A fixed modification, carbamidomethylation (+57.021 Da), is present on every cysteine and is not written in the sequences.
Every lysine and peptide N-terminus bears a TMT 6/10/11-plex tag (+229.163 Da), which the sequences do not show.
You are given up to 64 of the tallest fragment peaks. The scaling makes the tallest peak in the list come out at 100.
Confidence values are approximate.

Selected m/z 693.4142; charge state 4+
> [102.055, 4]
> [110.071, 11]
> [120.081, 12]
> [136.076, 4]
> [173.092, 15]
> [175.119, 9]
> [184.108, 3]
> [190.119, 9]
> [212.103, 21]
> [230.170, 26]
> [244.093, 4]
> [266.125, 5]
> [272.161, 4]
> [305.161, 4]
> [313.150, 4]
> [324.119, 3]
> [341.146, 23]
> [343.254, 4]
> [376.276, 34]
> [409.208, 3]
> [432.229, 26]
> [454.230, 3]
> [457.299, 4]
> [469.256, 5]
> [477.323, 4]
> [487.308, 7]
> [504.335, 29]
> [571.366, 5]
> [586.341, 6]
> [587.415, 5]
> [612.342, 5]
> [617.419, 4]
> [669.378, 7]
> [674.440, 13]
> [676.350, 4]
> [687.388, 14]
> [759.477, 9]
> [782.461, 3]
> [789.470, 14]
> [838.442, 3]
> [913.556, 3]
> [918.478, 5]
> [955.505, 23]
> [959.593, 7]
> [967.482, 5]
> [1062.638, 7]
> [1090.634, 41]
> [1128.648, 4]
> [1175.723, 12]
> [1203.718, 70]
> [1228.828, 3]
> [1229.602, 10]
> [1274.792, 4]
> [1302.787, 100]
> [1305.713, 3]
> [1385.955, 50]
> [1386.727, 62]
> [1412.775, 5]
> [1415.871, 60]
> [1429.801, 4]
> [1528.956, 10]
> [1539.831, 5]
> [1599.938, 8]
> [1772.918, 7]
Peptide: GKDLSMIVLLPNEIDGLQK
Confidence: 0.99
Competing matches: none in contention
PTMs: only the fixed ones | Molecular formula: C116[13C]12H219N26[15N]3O35S | Theoretical neutral mass: 2769.6283 Da | Matched intensity: 57% | Bond coverage: 12 of 18 | Order not shown by the fragments: G1-D3, L4-S5, P11-I14
Assigned peaks:
102.055: imm E
184.108: int PN-CO
212.103: int PN
230.170: intact tag
244.093: int NE
341.146: int PNE
376.276: y1
454.230: int LPNE
487.308: y2-NH3
504.335: y2
617.419: y3
674.440: y4
759.477: b3
789.470: y5
959.593: b5
1062.638: a6
1090.634: b6
1175.723: a7
1203.718: b7
1274.792: a8
1302.787: b8
1415.871: b9
1528.956: b10

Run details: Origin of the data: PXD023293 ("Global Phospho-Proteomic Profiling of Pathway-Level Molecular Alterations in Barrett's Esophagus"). The sample analysed here came from Homo sapiens. Conditions of this sample: material: esophageal biopsy; multiplexed: Barrett's esophagus, paired adjacent normal and non-Barrett's control biopsies. Proteins were subjected to digestion with trypsin. Spectra were acquired on Q Exactive HF-X. Multiply charged fragments may be listed at their singly charged m/z, since the data were charge-deconvoluted.